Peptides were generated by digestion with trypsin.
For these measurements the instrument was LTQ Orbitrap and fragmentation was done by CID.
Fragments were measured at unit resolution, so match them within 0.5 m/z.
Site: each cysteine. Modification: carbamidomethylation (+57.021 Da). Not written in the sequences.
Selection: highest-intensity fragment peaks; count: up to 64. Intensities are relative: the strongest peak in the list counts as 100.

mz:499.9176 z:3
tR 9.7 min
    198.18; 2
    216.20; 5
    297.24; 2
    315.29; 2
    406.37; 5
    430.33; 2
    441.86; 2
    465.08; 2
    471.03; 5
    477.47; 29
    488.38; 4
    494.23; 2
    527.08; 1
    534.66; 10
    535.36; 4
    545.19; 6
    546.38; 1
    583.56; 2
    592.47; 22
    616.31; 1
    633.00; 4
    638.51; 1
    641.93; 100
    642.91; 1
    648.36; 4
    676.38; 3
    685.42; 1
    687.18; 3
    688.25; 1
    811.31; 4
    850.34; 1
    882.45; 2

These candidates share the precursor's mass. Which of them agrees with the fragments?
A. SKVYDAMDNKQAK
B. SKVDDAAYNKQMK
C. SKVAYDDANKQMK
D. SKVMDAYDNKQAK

B. b and y ions that find a matching peak: 6 for A, 17 for B, 10 for C and 6 for D.

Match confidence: almost certain, 99%
Interpreted peaks: 641.93 -> y11++ | 477.47 -> y8++ | 592.47 -> y10++ | 534.66 -> y9++ | 545.19 -> b5 | 471.03 -> y12+++ | 216.20 -> b2 | 648.36 -> y5 | 811.31 -> y6 | 633.00 -> y11-H2O++ | 687.18 -> b7 | 676.38 -> b12++ | 430.33 -> b4 | 441.86 -> y7++ | 882.45 -> y7 | 546.38 -> b5 M+1 | 616.31 -> b6 | 688.25 -> b7 M+1